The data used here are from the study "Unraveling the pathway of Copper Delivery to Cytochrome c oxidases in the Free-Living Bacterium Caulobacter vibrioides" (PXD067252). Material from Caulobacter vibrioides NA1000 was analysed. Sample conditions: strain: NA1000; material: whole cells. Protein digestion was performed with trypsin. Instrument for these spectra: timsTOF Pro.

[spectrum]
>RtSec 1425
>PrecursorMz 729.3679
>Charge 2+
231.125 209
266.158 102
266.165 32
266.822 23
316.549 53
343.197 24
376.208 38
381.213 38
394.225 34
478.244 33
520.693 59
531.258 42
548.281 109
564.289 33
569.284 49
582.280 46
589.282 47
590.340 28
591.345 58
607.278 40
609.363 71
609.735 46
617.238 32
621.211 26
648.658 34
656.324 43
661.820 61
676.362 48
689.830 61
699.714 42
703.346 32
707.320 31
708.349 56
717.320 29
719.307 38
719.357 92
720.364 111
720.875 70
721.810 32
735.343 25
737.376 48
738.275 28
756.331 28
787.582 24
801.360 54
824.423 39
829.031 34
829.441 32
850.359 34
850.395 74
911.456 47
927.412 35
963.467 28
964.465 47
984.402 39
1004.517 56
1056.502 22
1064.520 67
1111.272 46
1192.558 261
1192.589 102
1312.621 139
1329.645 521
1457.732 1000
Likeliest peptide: KHQTLMGNPEFR [confident, 99%]
Modifications: none
Elemental formula: C63H100N20O18S
Intensity explained: 54%
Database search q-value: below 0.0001
From protein: Endoglucanase H (CCNA_02137, A0A0H3C9N9)
Protein's organism: Caulobacter vibrioides
Measured neutral mass: 1456.721 Da
Order not shown by the fragments: G7-N8, P9-R12
Peak identities: 266.16 b2, 343.20 internal QTL, 376.21 b3-H2O, 394.23 b3, 478.24 b4-NH3, 531.26 y4-NH3, 548.28 y4, 590.34 b5-H2O, 656.32 y11-H2O++, 719.36 y6, 720.36 p-H2O++, 720.88 p-NH3++, 850.40 y7, 963.47 y8, 1064.52 y9, 1192.59 y10, 1312.62 y11-NH3, 1329.65 y11, 1457.73 p